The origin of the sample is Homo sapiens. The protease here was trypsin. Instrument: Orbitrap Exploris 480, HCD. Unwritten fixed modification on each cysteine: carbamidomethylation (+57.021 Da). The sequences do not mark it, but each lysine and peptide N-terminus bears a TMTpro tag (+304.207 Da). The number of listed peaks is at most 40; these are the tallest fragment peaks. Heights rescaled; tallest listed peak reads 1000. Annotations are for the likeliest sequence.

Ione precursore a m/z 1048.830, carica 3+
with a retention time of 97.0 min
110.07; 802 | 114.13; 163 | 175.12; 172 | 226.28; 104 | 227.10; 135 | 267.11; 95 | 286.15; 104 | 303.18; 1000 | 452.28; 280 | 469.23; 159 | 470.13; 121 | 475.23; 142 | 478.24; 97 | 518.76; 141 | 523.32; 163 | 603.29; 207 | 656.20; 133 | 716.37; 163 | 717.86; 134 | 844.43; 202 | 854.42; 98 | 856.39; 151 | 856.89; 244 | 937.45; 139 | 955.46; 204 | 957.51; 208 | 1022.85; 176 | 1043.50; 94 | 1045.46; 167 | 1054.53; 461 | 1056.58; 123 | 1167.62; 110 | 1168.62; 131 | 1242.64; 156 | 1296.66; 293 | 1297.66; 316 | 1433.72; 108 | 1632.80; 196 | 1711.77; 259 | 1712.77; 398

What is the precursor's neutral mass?
It comes to 3143.468 Da, via (m/z − 1.00728) × 3.

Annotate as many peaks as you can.
- imm. H, 110.07
- y1, 175.12
- internal PE, 227.10
- internal EH, 267.11
- y2-NH3, 286.15
- y2, 303.18
- b1, 452.28
- internal PEY(ph), 470.13
- y4, 475.23
- b2, 523.32
- y5, 603.29
- internal PEY(ph)GE, 656.20
- y6, 716.37
- y7, 844.43
- b5, 854.42
- y14++, 856.39
- y14++ 13C, 856.89
- b6-H2O, 937.45
- b6, 955.46
- y8, 957.51
- b7, 1054.53
- y9, 1056.58
- b8, 1167.62
- b8 13C, 1168.62
- y11, 1242.64
- b9, 1296.66
- b9 13C, 1297.66
- b10, 1433.72
- y14, 1711.77
- y14 13C, 1712.77

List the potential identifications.
FACNGTVIEHPEY(ph)GEVIQLQGDQR
ID confidence: secure, 99%

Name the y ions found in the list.
y1, y2, y4, y5, y6, y7, y8, y9, y11 and y14.

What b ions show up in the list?
b1, b2, b5, b6, b7, b8, b9 and b10.

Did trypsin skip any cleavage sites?
None.